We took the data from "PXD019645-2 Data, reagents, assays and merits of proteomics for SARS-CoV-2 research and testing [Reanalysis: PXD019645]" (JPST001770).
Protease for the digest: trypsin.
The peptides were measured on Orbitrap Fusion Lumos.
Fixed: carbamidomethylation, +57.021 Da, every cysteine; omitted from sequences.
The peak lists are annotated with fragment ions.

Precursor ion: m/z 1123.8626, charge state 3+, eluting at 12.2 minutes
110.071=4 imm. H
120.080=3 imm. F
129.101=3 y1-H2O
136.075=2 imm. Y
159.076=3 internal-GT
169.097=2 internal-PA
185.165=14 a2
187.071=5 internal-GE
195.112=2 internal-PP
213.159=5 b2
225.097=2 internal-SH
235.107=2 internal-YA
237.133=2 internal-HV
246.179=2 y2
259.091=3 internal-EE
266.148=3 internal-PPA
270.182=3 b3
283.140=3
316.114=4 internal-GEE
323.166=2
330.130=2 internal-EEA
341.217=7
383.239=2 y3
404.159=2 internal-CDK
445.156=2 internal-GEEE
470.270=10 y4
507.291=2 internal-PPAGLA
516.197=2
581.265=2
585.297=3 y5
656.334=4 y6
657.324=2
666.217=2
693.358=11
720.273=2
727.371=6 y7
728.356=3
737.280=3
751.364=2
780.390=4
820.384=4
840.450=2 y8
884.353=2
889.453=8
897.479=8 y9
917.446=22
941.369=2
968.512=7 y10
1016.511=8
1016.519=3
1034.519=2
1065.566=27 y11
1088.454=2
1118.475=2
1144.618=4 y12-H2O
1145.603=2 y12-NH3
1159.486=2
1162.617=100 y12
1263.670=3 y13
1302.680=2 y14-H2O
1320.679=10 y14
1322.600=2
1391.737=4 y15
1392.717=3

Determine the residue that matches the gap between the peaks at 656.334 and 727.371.
The gap is 71.037, which matches alanine (A), residue mass 71.037.

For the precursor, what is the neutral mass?
Computed: 3368.566 Da. Method: (m/z − 1.00728) × 3.

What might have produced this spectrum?
* LVGEEEAGFGECDKFFYAGTPPAGLAADSHVK (high, 99%)

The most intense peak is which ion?
The m/z 1162.617 peak is y12, meaning the last 12 residues (PPAGLAADSHVK), charge 1+.

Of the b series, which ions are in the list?
b2 and b3.

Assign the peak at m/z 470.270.
m/z 470.270 represents y4, namely the last 4 residues (SHVK), charge 1+.